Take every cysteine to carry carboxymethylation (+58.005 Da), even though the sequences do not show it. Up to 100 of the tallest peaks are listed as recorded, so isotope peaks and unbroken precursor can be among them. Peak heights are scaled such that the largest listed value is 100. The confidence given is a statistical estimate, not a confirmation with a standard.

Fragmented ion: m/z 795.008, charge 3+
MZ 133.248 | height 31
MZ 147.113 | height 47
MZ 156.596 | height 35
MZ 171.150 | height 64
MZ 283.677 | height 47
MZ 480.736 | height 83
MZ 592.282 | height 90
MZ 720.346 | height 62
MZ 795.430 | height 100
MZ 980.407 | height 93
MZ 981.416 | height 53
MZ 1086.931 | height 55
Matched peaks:
- 147.113: y1+
- 592.282: y5+
- 720.346: y6+
- 980.407: y8+
- 171.150: a2+
- 981.416: y8+ 13C
Top candidate: VVDGTPCSPDSTSVCVQGQCVK (60%)

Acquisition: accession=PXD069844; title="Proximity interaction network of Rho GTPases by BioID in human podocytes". The sample is from Homo sapiens. Digestion enzyme: trypsin. Instrument = Orbitrap Fusion.